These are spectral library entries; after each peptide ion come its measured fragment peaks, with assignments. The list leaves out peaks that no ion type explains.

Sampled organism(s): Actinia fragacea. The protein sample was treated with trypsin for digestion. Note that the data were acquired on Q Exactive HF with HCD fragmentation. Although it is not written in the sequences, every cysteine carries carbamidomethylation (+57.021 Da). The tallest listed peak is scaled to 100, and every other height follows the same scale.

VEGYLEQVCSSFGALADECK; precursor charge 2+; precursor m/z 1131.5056
```text
1344.557; 100% (y12)
1443.627; 42% (y13)
622.250; 40% (y5)
863.391; 40% (y8)
421.207; 38% (a4)
1700.721; 31% (y15)
1010.462; 31% (y9)
1184.530; 30% (y11)
735.338; 30% (y6)
286.140; 29% (b3)
551.211; 28% (y4)
819.385; 24% (b7)
1097.484; 23% (y10)
307.143; 23% (y2)
229.118; 23% (b2)
463.218; 23% (internal EGYL)
350.135; 18% (internal EGY)
1571.676; 17% (y14)
806.372; 16% (y7)
371.192; 16% (internal LEQ)
1554.644; 13% (y14-NH3)
418.175; 13% (y3-H2O)
449.203; 13% (b4)
201.124; 13% (a2)
243.134; 12% (internal LE)
136.076; 12% (Imm-Y)
436.187; 12% (y3)
1813.812; 11% (y16)
691.328; 11% (b6)
334.176; 10% (internal GYL)
562.287; 8% (b5)
```
Match probability: 0.99